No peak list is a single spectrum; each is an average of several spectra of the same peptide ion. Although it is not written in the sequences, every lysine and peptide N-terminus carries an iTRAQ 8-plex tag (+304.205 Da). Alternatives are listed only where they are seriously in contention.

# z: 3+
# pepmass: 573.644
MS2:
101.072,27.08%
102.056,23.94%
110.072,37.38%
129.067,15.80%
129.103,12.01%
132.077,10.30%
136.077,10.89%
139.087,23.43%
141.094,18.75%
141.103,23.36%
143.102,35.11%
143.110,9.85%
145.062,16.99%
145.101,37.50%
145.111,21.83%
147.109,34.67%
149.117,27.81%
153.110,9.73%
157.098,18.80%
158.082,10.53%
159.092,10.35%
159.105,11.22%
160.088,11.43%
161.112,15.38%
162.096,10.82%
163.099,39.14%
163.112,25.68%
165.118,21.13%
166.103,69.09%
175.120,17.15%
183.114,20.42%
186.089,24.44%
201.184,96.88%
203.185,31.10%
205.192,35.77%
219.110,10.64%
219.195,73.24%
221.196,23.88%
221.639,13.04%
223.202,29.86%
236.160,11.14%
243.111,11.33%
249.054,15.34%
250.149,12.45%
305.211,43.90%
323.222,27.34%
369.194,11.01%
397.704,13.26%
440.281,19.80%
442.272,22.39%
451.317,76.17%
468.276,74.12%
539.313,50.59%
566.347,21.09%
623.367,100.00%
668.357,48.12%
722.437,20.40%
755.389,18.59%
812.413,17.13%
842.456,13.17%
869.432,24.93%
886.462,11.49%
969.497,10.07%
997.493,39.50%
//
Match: YAESGGQVGDK
Reliability: high
Alternatives: none found
Share of listed intensity explained: 37%
Protein: Alanine--tRNA ligase (alaS, P00957)
Protein's organism: Escherichia coli
Order not shown by the fragments: none
Assigned peaks: y1+ 451.317, y2+ 566.347, y3+ 623.367, y4+ 722.437, b1+ 468.276, b2+ 539.313, b3+ 668.357, b4+ 755.389, b5+ 812.413, b6+ 869.432, b7+ 997.493, a1+ 440.281, a7+ 969.497, GGQ internal 243.111, Imm-Q 101.072, Imm-E 102.056, Imm-Y 136.077, tag ion 305.211

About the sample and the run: Organism of origin: Escherichia coli. MS2 fragmentation method: HCD.